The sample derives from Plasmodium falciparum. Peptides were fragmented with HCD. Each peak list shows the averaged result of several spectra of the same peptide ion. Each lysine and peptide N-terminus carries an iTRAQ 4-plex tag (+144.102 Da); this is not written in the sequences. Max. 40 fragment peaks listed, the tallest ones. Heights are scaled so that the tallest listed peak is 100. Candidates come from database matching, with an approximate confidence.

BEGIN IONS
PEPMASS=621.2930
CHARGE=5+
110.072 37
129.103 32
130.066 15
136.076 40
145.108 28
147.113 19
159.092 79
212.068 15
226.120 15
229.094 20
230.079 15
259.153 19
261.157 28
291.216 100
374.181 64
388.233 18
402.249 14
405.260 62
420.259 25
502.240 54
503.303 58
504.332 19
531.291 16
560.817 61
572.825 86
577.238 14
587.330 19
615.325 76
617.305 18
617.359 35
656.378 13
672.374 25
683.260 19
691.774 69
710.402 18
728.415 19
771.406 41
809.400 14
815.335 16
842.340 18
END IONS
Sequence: NDPNDDSHNNDVSDWIDKNDVNK
P(correct): 0.99
Modifications: only the fixed ones | Molecular formula: C120[13C]9H196N37[15N]3O49 | Calculated mass: 3101.4288 Da | Share of listed intensity explained: 57% | Cleavages seen: 12 of 22
Fragment matches: 291.216 = y1, 405.260 = y2, 504.332 = y3, 503.303 = y6++, 560.817 = y7++, 617.359 = y8++, 710.402 = y9++, 259.153 = b1, 374.181 = b2, 815.335 = b6, 577.238 = b9++, 691.774 = b11++, 842.340 = b14++, 388.233 = y2-NH3, 229.094 = internal NN, 230.079 = internal ND, 617.305 = internal DKND, 110.072 = immonium H, 159.092 = immonium W, 145.108 = tag ion